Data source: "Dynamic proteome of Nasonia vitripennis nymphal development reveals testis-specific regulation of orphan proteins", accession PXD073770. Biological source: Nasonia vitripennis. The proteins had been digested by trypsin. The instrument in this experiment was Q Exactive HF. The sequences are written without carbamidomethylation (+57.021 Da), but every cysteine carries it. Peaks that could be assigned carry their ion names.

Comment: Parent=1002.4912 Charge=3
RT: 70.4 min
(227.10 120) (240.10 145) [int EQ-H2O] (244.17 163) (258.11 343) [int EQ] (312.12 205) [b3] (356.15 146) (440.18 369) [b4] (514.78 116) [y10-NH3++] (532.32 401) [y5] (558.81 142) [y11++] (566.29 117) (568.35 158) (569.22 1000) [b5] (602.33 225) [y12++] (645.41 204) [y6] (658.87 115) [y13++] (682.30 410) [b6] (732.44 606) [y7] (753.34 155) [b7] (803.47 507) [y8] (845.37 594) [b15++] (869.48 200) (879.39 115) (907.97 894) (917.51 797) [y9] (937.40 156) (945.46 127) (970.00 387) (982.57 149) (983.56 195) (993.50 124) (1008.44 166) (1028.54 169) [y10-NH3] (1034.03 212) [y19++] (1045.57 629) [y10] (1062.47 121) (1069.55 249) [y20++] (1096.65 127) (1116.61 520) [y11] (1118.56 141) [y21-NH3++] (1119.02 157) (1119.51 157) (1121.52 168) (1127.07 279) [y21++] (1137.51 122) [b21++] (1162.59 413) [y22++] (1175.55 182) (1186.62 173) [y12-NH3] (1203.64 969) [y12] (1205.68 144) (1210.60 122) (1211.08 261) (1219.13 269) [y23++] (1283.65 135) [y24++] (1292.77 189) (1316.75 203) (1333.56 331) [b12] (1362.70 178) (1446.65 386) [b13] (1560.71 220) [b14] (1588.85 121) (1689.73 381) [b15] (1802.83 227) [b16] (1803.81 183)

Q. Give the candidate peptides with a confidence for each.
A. {"[-17.0265]-QAEQELADAHEQLNELSAQNASISAAKR": "confident"}

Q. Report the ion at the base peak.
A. Identity of m/z 569.22: b5 - the first 5 residues (QAEQE), charge 1+.

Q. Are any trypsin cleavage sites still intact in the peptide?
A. 1 left uncut: after K27.

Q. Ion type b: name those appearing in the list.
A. b3, b4, b5, b6, b7, b12, b13, b14, b15, b16 and b21.

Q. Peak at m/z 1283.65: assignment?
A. m/z 1283.65 corresponds to y24++, i.e. the last 24 residues (ELADAHEQLNELSAQNASISAAKR), charge 2+.